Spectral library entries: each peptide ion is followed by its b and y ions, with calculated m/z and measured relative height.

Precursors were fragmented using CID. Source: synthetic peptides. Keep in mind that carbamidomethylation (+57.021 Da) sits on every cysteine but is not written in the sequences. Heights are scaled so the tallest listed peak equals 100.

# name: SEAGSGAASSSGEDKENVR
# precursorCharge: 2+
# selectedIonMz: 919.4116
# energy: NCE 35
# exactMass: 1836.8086
m/e	Relative (%)	Annotation
274.187	1	y2
288.119	1	b3
345.140	1	b4
388.230	11	y3
432.173	1	b5
489.194	1	b6
517.249	12	y9^2
517.273	12	y4
560.231	4	b7
604.281	5	y11^2
631.268	4	b8
639.800	8	y12^2
645.368	52	y5
661.279	1	b15^2
675.318	8	y13^2
703.829	22	y14^2
718.300	3	b9
725.800	1	b16^2
747.345	15	y15^2
760.395	24	y6
775.856	39	y16^2
782.822	1	b17^2
805.332	1	b10
811.374	100	y17^2
832.356	1	b18^2
875.896	3	y18^2
889.437	7	y7
892.364	12	b11
946.459	28	y8
949.386	1	b12
1033.491	38	y9
1078.428	3	b13
1120.523	47	y10
1193.455	12	b14
1207.555	71	y11
1278.592	51	y12
1321.550	2	b15
1349.629	10	y13
1406.651	13	y14
1450.593	6	b16
1493.683	3	y15
1550.704	3	y16
1564.636	2	b17
1621.741	2	y17
1663.704	5	b18

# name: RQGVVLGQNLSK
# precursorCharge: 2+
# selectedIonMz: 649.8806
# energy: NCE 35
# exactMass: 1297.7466
m/e	Relative (%)	Annotation
234.145	33	y2
285.167	6	b2
327.208	1	b6^2
342.188	5	b3
347.229	19	y3
355.719	3	b7^2
380.222	1	y7^2
419.748	8	b8^2
441.257	33	b4
461.272	28	y4
476.770	35	b9^2
479.290	2	y9^2
533.312	51	b10^2
540.325	86	b5
576.828	8	b11^2
589.330	5	y5
646.352	1	y6
653.409	61	b6
710.431	33	b7
759.436	37	y7
838.489	76	b8
858.504	19	y8
952.532	86	b9
957.573	3	y9
1014.594	9	y10
1065.616	100	b10
1142.653	12	y11
1152.648	60	b11

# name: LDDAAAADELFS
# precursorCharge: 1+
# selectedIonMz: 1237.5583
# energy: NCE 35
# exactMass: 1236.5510
m/e	Relative (%)	Annotation
344.145	1	b3
366.202	1	y3
415.182	1	b4
486.219	1	b5
495.245	1	y4
557.257	2	b6
610.272	2	y5
628.294	6	b7
681.309	2	y6
743.321	10	b8
752.346	4	y7
823.383	3	y8
872.363	31	b9
894.420	2	y9
985.447	68	b10
1009.447	1	y10
1124.474	1	y11
1132.516	100	b11

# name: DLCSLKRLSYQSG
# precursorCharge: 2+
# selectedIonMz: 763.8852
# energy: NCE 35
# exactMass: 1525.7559
m/e	Relative (%)	Annotation
229.118	7	b2
291.130	6	y3
359.184	2	b6^2
389.149	13	b3
437.234	5	b7^2
454.193	6	y4
476.181	8	b4
526.298	7	y9^2
537.292	9	b9^2
541.225	6	y5
569.814	13	y10^2
589.265	10	b5
618.824	10	b10^2
649.830	68	y11^2
654.309	9	y6
682.853	38	b11^2
706.372	100	y12^2
717.360	34	b6
726.369	62	b12^2
810.410	49	y7
873.461	21	b7
938.505	40	y8
986.545	28	b8
1051.589	15	y9
1073.577	30	b9
1138.621	24	y10
1236.641	24	b10
1298.652	5	y11
1364.699	1	b11
1411.736	1	y12

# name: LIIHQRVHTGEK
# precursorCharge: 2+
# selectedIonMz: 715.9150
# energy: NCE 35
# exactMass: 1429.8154
m/e	Relative (%)	Annotation
227.175	8	b2
276.155	3	y2
333.177	16	y3
335.680	1	y6^2
340.259	2	b3
381.243	1	b6^2
413.730	2	y7^2
430.777	1	b7^2
434.225	50	y4
477.318	16	b4
477.759	16	y8^2
499.306	16	b8^2
546.289	58	y9^2
549.830	13	b9^2
571.283	29	y5
578.341	16	b10^2
602.831	90	y10^2
605.377	16	b5
642.862	100	b11^2
659.373	15	y11^2
670.352	16	y6
761.478	24	b6
826.453	32	y7
860.547	47	b7
954.512	37	y8
997.605	71	b8
1091.570	28	y9
1098.653	8	b9
1155.675	5	b10
1204.655	11	y10
1284.717	4	b11
1317.739	1	y11

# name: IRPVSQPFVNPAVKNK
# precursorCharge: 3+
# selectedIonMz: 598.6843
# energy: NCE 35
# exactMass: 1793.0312
m/e	Relative (%)	Annotation
184.126	1	b3^2
195.129	1	y3^2
261.156	5	y2
270.192	8	b2
277.176	1	b5^2
280.182	1	y5^2
328.708	15	y6^2
341.206	7	b6^2
367.245	2	b3
385.730	10	y7^2
389.732	24	b7^2
435.264	7	y8^2
463.266	32	b8^2
466.314	8	b4
488.319	7	y4
512.801	38	b9^2
553.346	8	b5
557.324	63	y10^2
559.356	9	y5
569.822	19	b10^2
618.348	2	b11^2
621.354	2	y11^2
653.867	6	b12^2
656.409	69	y6
664.870	5	y12^2
681.404	100	b6
703.401	5	b13^2
714.404	1	y13^2
762.930	35	y14^2
767.449	3	b14^2
770.452	69	y7
778.457	1	b7
824.470	11	b15^2
840.981	2	y15^2
869.520	33	y8
925.525	26	b8
1016.589	6	y9
1024.594	14	b9
1113.641	12	y10
1138.637	8	b10
1241.700	1	y11
1306.727	1	b12
1328.732	1	y12
1405.795	1	b13

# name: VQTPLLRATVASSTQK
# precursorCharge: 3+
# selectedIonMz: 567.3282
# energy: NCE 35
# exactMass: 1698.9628
m/e	Relative (%)	Annotation
228.134	9	b2
232.129	1	y4^2
275.171	1	y2
275.645	1	y5^2
311.164	2	y6^2
329.182	6	b3
360.698	1	y7^2
376.219	1	y3
404.756	1	b7^2
411.222	1	y8^2
426.235	1	b4
440.274	1	b8^2
463.251	2	y4
490.798	3	b9^2
524.791	5	y10^2
539.319	6	b5
540.332	7	b10^2
550.283	15	y5
575.851	1	b11^2
581.333	3	y11^2
619.367	2	b12^2
621.320	7	y6
637.875	4	y12^2
652.403	2	b6
686.401	61	y13^2
713.407	2	b14^2
720.389	5	y7
736.925	100	y14^2
777.436	2	b15^2
808.504	1	b7
821.436	2	y8
879.541	1	b8
892.473	1	y9
980.589	1	b9
1048.575	1	y10
1079.657	1	b10
1150.694	1	b11

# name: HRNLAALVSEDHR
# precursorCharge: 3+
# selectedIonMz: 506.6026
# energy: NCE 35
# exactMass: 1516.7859
m/e	Relative (%)	Annotation
147.587	1	b2^2
156.593	1	y2^2
175.119	4	y1
204.609	1	b3^2
214.106	1	y3^2
261.151	3	b4^2
278.627	1	y4^2
294.167	4	b2
296.669	13	b5^2
312.178	36	y2
322.143	13	y5^2
332.188	25	b6^2
371.678	18	y6^2
388.730	100	b7^2
408.210	1	b3
427.205	11	y3
428.220	10	y7^2
438.264	54	b8^2
463.738	7	y8^2
481.780	27	b9^2
499.257	2	y9^2
521.294	3	b4
546.301	5	b10^2
556.247	17	y4
592.331	7	b5
603.815	20	b11^2
643.279	81	y5
663.369	26	b6
672.344	10	b12^2
690.871	2	y12^2
742.348	31	y6
776.453	27	b7
855.432	4	y7
875.521	8	b8
926.469	3	y8
962.553	1	b9
997.506	1	y9
1091.596	1	b10
1110.590	1	y10
1206.623	1	b11

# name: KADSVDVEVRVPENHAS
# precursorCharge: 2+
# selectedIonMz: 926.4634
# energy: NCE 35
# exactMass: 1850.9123
m/e	Relative (%)	Annotation
314.146	2	y3
315.166	4	b3
402.198	1	b4
428.189	3	y4
455.230	1	y8^2
472.240	1	b9^2
501.267	3	b5
550.291	2	b10^2
557.231	1	y5
569.286	1	y10^2
616.294	18	b6
618.820	2	y11^2
648.351	1	b12^2
654.284	22	y6
676.334	1	y12^2
715.362	7	b7
753.353	7	y7
769.384	13	y14^2
769.894	13	b14^2
826.897	10	y15^2
838.424	44	b15^2
844.405	10	b8
862.416	14	y16^2
873.942	100	b16^2
909.454	33	y8
943.473	5	b9
1008.522	14	y9
1099.574	9	b10
1137.565	14	y10
1198.643	26	b11
1236.633	23	y11
1295.695	1	b12
1351.660	11	y12
1424.738	6	b13
1450.729	2	y13
1537.760	7	y14
1538.781	9	b14
1652.787	1	y15
1723.825	1	y16

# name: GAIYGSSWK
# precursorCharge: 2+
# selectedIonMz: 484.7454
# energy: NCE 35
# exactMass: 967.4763
m/e	Relative (%)	Annotation
147.113	1	y1
242.150	14	b3
254.132	1	y4^2
282.642	4	y5^2
333.192	2	y2
364.174	8	y6^2
405.213	15	b4
420.716	54	y7^2
456.235	100	y8^2
462.235	13	b5
507.256	4	y4
549.267	3	b6
564.278	45	y5
636.299	1	b7
727.341	54	y6
822.378	3	b8
840.425	8	y7
911.462	3	y8

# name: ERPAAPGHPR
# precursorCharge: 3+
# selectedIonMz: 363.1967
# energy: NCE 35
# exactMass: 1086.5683
m/e	Relative (%)	Annotation
175.119	2	y1
205.119	9	y3^2
227.624	1	b4^2
233.630	1	y4^2
263.143	7	b5^2
272.172	26	y2
282.156	100	y5^2
286.151	3	b2
311.669	3	b6^2
317.675	2	y6^2
340.180	3	b7^2
353.193	1	y7^2
383.204	1	b3
401.720	4	y8^2
408.709	23	b8^2
409.231	23	y3
454.241	9	b4
457.236	1	b9^2
466.252	18	y4
525.278	53	b5
563.305	17	y5
634.342	1	y6
679.352	5	b7
705.379	1	y7

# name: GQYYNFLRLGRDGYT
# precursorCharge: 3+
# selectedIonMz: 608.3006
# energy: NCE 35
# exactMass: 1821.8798
m/e	Relative (%)	Annotation
186.087	3	b2
283.129	1	y2
306.143	1	y5^2
334.654	1	y6^2
340.150	1	y3
349.151	3	b3
391.196	1	y7^2
455.177	1	y4
469.246	3	y8^2
512.214	1	b4
521.759	2	b8^2
525.788	2	y9^2
578.301	2	b9^2
599.322	2	y10^2
611.278	1	y5
626.257	1	b5
656.344	7	y11^2
668.300	3	y6
684.862	1	b11^2
737.875	25	y12^2
742.376	1	b12^2
770.886	1	b13^2
773.325	1	b6
781.384	2	y7
819.407	100	y13^2
852.418	13	b14^2
883.436	1	y14^2
886.409	1	b7
937.485	1	y8
1042.510	1	b8
1155.595	1	b9

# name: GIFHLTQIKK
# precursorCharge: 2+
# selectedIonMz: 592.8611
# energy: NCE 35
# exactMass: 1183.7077
m/e	Relative (%)	Annotation
171.113	1	b2
275.208	9	y2
309.203	1	y5^2
318.181	1	b3
335.190	1	b6^2
388.292	7	y3
399.219	2	b7^2
434.274	47	y7^2
455.240	18	b4
507.808	100	y8^2
516.350	9	y4
519.808	19	b9^2
564.350	7	y9^2
568.324	34	b5
617.398	43	y5
669.372	11	b6
730.482	49	y6
797.430	20	b7
867.541	33	y7
910.515	83	b8
1014.609	12	y8
1038.609	51	b9
1127.693	1	y9

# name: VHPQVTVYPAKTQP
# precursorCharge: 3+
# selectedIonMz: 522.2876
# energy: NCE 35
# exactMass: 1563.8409
m/e	Relative (%)	Annotation
231.627	1	b4^2
237.135	1	b2
237.140	1	y4^2
244.129	1	y2
272.658	1	y5^2
281.161	1	b5^2
321.184	31	y6^2
331.685	3	b6^2
345.177	1	y3
381.219	10	b7^2
402.716	25	y7^2
452.250	1	y8^2
462.246	1	b4
462.751	50	b8^2
473.272	1	y4
502.774	2	y9^2
511.277	3	b9^2
544.309	3	y5
546.795	1	b10^2
561.314	1	b5
610.843	1	b11^2
616.338	1	y11^2
641.362	64	y6
661.367	1	b12^2
662.362	5	b6
664.864	3	y12^2
725.396	100	b13^2
733.394	1	y13^2
761.430	27	b7
804.425	10	y7
903.493	1	y8
924.494	11	b8
1092.584	1	b10